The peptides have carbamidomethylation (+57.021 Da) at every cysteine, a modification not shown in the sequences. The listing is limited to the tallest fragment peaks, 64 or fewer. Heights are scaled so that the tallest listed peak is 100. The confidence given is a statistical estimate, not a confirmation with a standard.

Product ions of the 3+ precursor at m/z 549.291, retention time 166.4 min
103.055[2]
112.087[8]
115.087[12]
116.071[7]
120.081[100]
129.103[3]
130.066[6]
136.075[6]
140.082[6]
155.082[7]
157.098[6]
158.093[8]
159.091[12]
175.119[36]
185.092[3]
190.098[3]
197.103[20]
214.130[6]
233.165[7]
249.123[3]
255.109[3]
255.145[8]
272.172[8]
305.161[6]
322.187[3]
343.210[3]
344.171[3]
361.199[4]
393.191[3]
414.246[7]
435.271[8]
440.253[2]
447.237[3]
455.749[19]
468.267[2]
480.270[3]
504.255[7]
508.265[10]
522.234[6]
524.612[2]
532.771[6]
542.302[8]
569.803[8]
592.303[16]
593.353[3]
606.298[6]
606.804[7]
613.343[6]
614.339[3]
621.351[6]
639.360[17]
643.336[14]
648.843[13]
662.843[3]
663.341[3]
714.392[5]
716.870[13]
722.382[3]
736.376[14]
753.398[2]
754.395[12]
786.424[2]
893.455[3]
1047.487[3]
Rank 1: GRFFLDRDGFLFR (80%) / GRFFIDRDGFLFR (15%)
Neutral mass: 1644.851 Da
Ion assignments (first sequence):
- Imm-R-NH3, 112.087
- Imm-F, 120.081
- y1-NH3, 158.093
- y1, 175.119
- b2-NH3, 197.103
- b2, 214.130
- y2-NH3, 305.161
- y2, 322.187
- b3-NH3, 344.171
- b3, 361.199
- y3, 435.271
- y7-NH3^2, 447.237
- y7^2, 455.749
- a4, 480.270
- b8^2, 504.255
- b4, 508.265
- b9^2, 532.771
- y9^2, 569.803
- a5, 593.353
- b10^2, 606.298
- b10^2 M+1, 606.804
- b5, 621.351
- y5, 639.360
- y10^2, 643.336
- b11^2, 662.843
- b11^2 M+1, 663.341
- y11^2, 716.870
- b6, 736.376
- y6, 754.395
- y7-NH3, 893.455

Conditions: Organism of origin: Homo sapiens. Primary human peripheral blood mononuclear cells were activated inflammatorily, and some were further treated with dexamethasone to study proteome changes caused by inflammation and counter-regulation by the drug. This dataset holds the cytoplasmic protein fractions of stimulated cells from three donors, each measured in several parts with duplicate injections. Sample details: material: peripheral blood mononuclear cells; treatment: inflammatory stimulation; extract: cytoplasmic protein fraction; method: Q Exactive, shotgun LC-MS/MS. The sample was digested using trypsin. Fragmentation technique: HCD.